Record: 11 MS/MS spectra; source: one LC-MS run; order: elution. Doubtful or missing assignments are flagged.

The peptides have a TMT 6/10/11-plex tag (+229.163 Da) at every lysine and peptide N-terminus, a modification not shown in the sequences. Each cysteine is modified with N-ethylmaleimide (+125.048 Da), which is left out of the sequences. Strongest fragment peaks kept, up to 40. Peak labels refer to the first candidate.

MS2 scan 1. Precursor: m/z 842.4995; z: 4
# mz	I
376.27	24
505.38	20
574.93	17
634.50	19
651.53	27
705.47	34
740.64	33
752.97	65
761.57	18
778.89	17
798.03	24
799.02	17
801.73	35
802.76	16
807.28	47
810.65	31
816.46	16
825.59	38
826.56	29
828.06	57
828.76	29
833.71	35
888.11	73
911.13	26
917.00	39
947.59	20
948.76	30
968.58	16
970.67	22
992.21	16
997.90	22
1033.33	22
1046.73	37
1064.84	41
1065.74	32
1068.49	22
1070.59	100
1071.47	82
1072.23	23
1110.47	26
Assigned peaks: b18^3 (888.11), b15^3 (752.97), b16^3 (807.28), b19^3 (917.00), y5 (833.71), y4 (705.47), b9^2 (651.53), y7 (1110.47), y1 (376.27), b21^3 (997.90), y13^2 (1033.33), y6 (947.59), y2 (505.38), b12^3 (634.50), y5-NH3 (816.46)
Peptide: SAVAASLKDKEILQNYNQSLEK selected as M+1
Confidence in the match: good

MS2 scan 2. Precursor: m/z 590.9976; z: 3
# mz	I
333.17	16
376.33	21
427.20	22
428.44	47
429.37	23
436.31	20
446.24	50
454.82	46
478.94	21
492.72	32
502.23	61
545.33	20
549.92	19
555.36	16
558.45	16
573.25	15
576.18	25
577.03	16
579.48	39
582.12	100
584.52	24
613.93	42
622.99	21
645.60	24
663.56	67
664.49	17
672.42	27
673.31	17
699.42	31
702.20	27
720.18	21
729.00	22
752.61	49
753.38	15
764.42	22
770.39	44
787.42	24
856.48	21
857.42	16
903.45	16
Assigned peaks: b11^2 (663.56), y4 (446.24), b6 (770.39), b10^2 (613.93), b8^2 (492.72), b5 (699.42), b4 (584.52), y7 (787.42), b7^2 (427.20), b12^2 (720.18), y5 (545.33), b9^2 (549.92), y3 (333.17)
Peptide: LAAVDAT[-18.0106]MNQVLASR
Confidence in the match: tentative
Also possible: LAAVD[-18.0106]ATMNQVLASR, speculative
The doubt is over which residue is modified.

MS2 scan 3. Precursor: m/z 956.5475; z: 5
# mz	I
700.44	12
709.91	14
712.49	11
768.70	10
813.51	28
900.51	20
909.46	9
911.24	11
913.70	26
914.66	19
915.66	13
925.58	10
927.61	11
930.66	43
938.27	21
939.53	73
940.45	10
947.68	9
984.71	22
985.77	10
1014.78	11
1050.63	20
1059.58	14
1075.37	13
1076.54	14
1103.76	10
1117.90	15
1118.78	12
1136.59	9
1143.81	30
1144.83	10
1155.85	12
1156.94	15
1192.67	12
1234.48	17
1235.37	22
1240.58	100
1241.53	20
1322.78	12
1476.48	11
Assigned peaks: b20^2 or y29^3 (1240.58), b6 (813.51), y24^3 (984.71), b8 (1059.58), b5 (700.44), y31^3 (1322.78), y14^2 (1014.78), y24^2 (1476.48), b17^2 or y25^3 (1103.76)
Peptide: APNTSLFVPLTVKPQGPSADGDVGAELTRPLDKNEVK selected as M+1
Confidence in the match: fair
Also possible: APNTSLFVPLTVKPQGPSADGDVGAELTRPLDKN[+0.9840]EVK, speculative
The 1 Da shift has two readings: isotope or deamidation.

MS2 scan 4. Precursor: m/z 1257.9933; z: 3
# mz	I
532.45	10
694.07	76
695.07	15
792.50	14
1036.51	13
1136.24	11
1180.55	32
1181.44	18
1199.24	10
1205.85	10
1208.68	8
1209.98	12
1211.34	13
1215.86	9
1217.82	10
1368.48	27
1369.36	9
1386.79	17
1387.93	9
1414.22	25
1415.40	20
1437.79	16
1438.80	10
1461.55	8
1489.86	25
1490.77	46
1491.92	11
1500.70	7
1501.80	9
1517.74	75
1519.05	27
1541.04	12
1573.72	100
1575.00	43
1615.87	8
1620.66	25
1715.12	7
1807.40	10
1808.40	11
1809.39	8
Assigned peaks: y8^2 (694.07), y19^2 (1368.48), b24^2 (1620.66), y8 (1386.79), b5 (792.50), b7 (1036.51), y22^2 (1541.04), y15^2 (1136.24), y16^2 (1217.82), y2 (532.45), y8 13C (1387.93), y9 (1501.80), y16-H2O^2 (1208.68), b11 (1500.70), y25^2 (1715.12)
Peptide: INSFTPFPGFYPCSEVEDPVEKGDRK selected as M+1
Confidence in the match: good

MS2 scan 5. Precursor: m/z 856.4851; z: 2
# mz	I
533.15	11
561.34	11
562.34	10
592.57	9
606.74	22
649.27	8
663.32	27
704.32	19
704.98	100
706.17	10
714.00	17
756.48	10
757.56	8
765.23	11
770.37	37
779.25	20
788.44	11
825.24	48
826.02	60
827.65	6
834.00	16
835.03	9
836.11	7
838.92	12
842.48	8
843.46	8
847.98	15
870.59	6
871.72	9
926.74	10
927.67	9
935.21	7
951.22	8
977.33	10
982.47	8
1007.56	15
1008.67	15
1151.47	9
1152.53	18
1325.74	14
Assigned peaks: y6 (704.98), b7 (1007.56), b3 (561.34), a3 or b8^2 (533.15), y6 13C (706.17), y10 (1151.47), y7 (842.48), b6 (870.59)
Peptide: FALPVLHGFITMH
Confidence in the match: firm

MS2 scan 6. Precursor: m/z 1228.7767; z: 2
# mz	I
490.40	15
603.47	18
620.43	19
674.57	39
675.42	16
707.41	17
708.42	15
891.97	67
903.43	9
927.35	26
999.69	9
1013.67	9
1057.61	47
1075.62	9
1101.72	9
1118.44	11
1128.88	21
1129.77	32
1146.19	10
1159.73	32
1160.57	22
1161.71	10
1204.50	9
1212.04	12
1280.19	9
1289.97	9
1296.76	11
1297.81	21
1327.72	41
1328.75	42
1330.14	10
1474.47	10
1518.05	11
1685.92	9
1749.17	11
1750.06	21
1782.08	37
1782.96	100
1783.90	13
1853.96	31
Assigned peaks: y12^2 (891.97), y15^2 (1057.61), y10 13C (1328.75), y10 (1327.72), b4 (674.57), y12 (1782.08), y8 (1159.73), y13^2 (927.35), y8 13C (1160.57), b6 (1128.88), y3 (620.43), b3 (603.47), y4 (707.41), b4 13C (675.42), b2 (490.40), b8 (1296.76), b12 (1749.17)
Peptide: IFLAPKPAPLLESPFK selected as M+1
Confidence in the match: firm

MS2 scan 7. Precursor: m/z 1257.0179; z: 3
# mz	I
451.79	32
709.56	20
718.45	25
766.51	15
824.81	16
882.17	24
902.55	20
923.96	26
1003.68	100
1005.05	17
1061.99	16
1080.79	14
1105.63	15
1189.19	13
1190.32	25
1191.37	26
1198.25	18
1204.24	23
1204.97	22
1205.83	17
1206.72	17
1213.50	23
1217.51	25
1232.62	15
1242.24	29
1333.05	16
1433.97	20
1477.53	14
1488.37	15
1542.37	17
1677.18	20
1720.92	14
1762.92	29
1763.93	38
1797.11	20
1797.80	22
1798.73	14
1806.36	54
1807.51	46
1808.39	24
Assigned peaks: y14^2 (1003.68), b11 13C (1763.93), y5^2 (451.79), b11 (1762.92), b12-NH3^2 or b12-H2O^2 (923.96), y8 or y18^2 (1217.51), b8^2 (718.45), b11^2 (882.17), b24^2 (1797.80), y5 (902.55), b22^2 (1677.18), b20^2 (1433.97), b10^2 (824.81), b18^2 (1333.05), y22^2 (1477.53)
Peptide: VKEYQVETIVDTLCTNMLSDKEQLR selected as M+1
Confidence in the match: good

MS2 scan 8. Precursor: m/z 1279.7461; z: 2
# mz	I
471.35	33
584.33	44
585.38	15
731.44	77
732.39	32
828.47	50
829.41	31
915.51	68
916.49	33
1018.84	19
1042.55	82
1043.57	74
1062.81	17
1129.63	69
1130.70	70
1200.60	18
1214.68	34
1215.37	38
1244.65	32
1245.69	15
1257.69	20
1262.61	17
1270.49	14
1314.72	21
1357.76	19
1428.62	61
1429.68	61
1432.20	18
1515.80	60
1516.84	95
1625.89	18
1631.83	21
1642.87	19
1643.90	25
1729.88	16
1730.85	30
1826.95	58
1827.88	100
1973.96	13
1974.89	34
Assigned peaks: y15 (1827.88), y12 (1516.84), b7 (1042.55), b4 (731.44), y8 (1130.70), b8 (1129.63), y11 (1429.68), b11 (1428.62), b15 (1826.95), b5 (828.47), b3 (584.33), y16 (1974.89), y6 (916.49), b2 (471.35), y14 (1730.85), y13 (1631.83), b13 (1642.87), b9 (1200.60), b13-NH3 (1625.89), b14 (1729.88), b3 13C (585.38), precursor-H2O^2 (1270.49)
Peptide: IQIFPVDSAIDTISPLN[+0.9840]QK
Confidence in the match: tentative
Also possible: IQ[+0.9840]IFPVDSAIDTISPLNQK, speculative; IQIFPVDSAIDTISPLNQ[+0.9840]K, speculative

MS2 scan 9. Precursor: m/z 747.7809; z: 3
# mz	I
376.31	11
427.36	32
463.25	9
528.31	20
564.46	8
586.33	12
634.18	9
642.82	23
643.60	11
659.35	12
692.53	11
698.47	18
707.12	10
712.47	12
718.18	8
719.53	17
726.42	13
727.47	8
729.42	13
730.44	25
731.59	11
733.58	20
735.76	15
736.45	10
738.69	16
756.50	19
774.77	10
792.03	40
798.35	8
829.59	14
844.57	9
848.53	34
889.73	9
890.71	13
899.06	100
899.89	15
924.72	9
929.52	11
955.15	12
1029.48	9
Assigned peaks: none made
Peptide: not identified

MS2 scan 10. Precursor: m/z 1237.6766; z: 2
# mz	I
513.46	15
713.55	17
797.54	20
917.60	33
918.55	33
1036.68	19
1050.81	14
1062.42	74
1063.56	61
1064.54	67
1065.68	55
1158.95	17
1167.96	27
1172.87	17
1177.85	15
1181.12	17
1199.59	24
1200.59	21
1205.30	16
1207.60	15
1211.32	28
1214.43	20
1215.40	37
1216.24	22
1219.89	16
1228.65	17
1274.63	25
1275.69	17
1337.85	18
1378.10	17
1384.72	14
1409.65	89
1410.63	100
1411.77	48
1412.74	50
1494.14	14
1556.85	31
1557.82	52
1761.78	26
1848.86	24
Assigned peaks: y12 (1409.65), y9 (1062.42), b8 (1064.54), y9 13C (1063.56), b8 13C (1065.68), b7 (917.60), y13 (1556.85), b10 (1274.63), y10 (1199.59), y10 13C (1200.59), a8 (1036.68), b5 (713.55), b10 13C (1275.69), b3 (513.46)
Peptide: LLGLSGFFPLHPMMITNAER selected as M+1
Confidence in the match: good

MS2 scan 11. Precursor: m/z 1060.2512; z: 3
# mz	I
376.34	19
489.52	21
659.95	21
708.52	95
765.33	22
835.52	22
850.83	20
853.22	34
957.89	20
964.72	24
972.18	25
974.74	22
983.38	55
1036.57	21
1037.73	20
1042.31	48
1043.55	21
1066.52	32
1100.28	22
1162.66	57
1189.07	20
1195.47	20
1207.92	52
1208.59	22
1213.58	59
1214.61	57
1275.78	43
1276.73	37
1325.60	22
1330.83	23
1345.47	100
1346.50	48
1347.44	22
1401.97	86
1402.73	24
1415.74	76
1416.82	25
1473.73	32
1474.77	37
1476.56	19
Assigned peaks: b22^2 (1345.47), b23^2 (1401.97), y15^2 (983.38), b20^2 (1207.92), y20^2 (1275.78), b11 (1474.77), y13^2 (853.22), y5 (835.52), y2 (489.52), y1 (376.34)
Peptide: GQLTIDQ[-17.0265]VFPYPSVLSEEQAQFLK
Confidence in the match: speculative
Also possible: GQ[-17.0265]LTIDQVFPYPSVLSEEQAQFLK, speculative
The doubt is over which residue is modified.

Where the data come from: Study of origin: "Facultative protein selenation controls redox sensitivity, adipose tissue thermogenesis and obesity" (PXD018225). The sample material stems from Mus musculus. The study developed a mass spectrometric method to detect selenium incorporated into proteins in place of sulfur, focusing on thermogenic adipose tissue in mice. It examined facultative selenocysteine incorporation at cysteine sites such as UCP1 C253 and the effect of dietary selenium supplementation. Tissue homogenized with TCEP and iodoacetamide or NEM alkylation, LysC/trypsin digestion, C18 SPE; nanoLC C18 180 min gradient, data-dependent MS/MS on Orbitrap (Fusion/Velos), some experiments with TMT SPS-MS3 quantitation. Digest: trypsin. Mass spectrometer LTQ Orbitrap Velos, fragmentation CID. Fragment m/z values are accurate only to about 0.5.